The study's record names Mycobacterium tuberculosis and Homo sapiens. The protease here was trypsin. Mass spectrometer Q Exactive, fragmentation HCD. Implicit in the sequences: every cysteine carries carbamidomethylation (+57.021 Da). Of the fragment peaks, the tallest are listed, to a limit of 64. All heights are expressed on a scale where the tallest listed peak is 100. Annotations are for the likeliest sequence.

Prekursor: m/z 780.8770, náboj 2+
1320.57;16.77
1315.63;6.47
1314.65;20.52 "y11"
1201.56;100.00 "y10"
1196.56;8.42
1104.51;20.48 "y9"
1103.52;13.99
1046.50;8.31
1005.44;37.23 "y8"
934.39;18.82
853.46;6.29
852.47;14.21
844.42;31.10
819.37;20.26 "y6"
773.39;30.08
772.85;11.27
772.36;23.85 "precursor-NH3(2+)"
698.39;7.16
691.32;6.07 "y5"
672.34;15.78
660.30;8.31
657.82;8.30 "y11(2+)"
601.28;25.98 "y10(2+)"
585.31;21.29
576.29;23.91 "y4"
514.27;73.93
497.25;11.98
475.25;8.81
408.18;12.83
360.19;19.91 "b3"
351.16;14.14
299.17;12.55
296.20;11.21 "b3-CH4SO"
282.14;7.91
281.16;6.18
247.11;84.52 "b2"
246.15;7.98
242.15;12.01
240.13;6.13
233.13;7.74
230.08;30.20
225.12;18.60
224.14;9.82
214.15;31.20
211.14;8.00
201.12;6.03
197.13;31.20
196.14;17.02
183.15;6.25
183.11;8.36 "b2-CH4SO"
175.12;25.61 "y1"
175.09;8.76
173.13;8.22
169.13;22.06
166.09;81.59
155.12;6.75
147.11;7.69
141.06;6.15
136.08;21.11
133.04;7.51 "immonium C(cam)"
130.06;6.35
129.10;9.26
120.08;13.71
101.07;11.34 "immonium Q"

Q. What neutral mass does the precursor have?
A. The expression (m/z − 1.00728) × 2 evaluates to 1559.739 Da.

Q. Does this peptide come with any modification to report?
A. Yes. What should be reported: oxidation on M2.

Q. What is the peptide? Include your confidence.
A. VM(ox)LPVADQDQCIR (confident, 99%)

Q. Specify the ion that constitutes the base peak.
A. Identity of m/z 1201.56: y10 - the last 10 residues (PVADQDQCIR), charge 1+.